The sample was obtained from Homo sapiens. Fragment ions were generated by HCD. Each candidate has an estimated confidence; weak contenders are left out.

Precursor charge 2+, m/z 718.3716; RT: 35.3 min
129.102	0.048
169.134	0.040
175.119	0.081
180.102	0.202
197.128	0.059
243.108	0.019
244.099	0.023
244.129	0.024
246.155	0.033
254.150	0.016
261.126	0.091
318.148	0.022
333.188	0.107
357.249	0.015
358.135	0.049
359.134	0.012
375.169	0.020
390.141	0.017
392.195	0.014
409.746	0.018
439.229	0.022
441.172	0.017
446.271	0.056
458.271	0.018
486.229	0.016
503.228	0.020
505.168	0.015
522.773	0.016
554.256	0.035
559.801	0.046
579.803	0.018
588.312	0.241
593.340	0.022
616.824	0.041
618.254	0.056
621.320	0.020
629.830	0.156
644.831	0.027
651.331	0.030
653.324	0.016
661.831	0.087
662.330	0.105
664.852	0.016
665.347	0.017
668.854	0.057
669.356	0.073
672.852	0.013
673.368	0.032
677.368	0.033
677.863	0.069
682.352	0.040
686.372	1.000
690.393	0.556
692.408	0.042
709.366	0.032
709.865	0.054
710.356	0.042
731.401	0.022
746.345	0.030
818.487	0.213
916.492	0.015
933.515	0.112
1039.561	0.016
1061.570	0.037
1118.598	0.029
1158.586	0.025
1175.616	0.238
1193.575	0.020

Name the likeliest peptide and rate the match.
- LM(+15.99)GGQDKPFLSAR (prob. 99%)

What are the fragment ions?
  175.119 y_1
  246.155 y_2
  333.188 y_3
  446.271 y_4
  593.340 y_5
  690.393 y_6
  818.487 y_7
  409.746 y_7++
  933.515 y_8
  1061.570 y_9
  1118.598 y_10
  559.801 y_10++
  1175.616 y_11
  588.312 y_11++
  661.831 y_12++
  261.126 b_2
  318.148 b_3
  375.169 b_4
  503.228 b_5
  618.254 b_6
  746.345 b_7
  673.368 y_6-NH3
  916.492 y_8-NH3
  522.773 y_9-NH3++
  1158.586 y_11-NH3
  579.803 y_11-NH3++
  629.830 y_12-CH4SO++
  197.128 b_2-CH4SO
  254.150 b_3-CH4SO
  439.229 b_5-CH4SO
  554.256 b_6-CH4SO
  682.352 b_7-CH4SO
  1039.561 b_10-CH4SO
  686.372 prec-CH4SO++
  709.366 prec-H2O++
  243.108 GGQ internal
  244.129 DK internal
  358.135 GGQD internal
  390.141 M(+15.99)GGQ internal
  662.330 y_12++ iso1
  709.865 prec-H2O++ iso1

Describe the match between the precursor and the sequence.
Expected m/z 718.3717; deviation -0.2 ppm.

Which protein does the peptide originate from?
Killer cell immunoglobulin-like receptor 3DL2 (KIR3DL2, P43630), residues 22 to 34.